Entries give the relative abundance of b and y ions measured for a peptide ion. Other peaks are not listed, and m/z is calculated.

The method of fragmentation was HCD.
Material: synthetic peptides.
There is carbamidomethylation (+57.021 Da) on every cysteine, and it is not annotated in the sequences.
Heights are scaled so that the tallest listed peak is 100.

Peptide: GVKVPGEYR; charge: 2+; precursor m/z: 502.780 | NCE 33
157.097	2	b2
175.119	7	y1
285.192	4	b3
311.153	4	y5^2
338.182	12	y2
360.687	1	y6^2
384.261	23	b4
424.735	2	y7^2
467.225	1	y3
474.269	1	y8^2
524.246	3	y4
621.299	100	y5
667.377	1	b7
720.367	21	y6
848.462	9	y7

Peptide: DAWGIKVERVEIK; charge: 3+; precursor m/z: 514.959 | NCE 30
147.113	12	y1
187.071	14	b2
260.197	24	y2
322.708	1	y5^2
373.151	5	b3
430.172	7	b4
436.764	4	y7^2
500.811	16	y8^2
528.285	2	b9^2
543.256	1	b5
557.353	10	y9^2
585.864	100	y10^2
642.341	37	b11^2
644.409	1	y5
678.904	83	y11^2
698.883	9	b12^2
714.422	3	y12^2
773.452	3	y6
872.520	5	y7
1000.615	2	y8

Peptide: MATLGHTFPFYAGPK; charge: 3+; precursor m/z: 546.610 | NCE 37
147.113	10	y1
203.085	24	b2
244.166	36	y2
301.187	53	y3
304.133	5	b3
372.224	34	y4
390.208	9	y7^2
535.287	32	y5
582.795	12	y10^2
611.297	11	b6
611.306	11	y11^2
667.848	2	y12^2
682.356	17	y6
718.372	3	y13^2
753.891	7	y14^2
779.409	100	y7
859.413	2	b8
926.477	43	y8
1027.525	40	y9
1164.584	5	y10
1221.605	9	y11

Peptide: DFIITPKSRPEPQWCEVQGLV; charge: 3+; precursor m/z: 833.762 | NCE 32
118.086	16	y1
231.170	20	y2
263.103	70	b2
288.192	7	y3
376.187	100	b3
416.250	6	y4
489.271	28	b4
590.318	24	b5
642.851	3	b11^2
755.407	19	b13^2
848.446	11	b14^2
928.462	6	b15^2
992.983	48	b16^2
1042.517	15	b17^2
1058.599	3	b9
1106.546	6	b18^2
1135.057	14	b19^2
1192.625	2	y20^2
1284.695	4	b11

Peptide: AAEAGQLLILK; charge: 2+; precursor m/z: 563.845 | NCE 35
143.081	100	b2
147.113	59	y1
260.197	48	y2
272.124	54	b3
343.161	7	b4
373.281	39	y3
486.365	29	y4
528.241	2	b6
599.449	27	y5
641.325	5	b7
727.508	8	y6
754.409	4	b8
784.529	54	y7
855.566	57	y8
984.609	24	y9

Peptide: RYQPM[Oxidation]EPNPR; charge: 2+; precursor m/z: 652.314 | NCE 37
175.119	16	y1
272.172	25	y2
320.172	7	b2
428.703	2	y7^2
448.230	24	b3
483.267	100	y4
612.310	73	y5
692.318	4	b5
821.361	13	b6
856.398	8	y7
1032.457	7	b8
1147.520	4	y9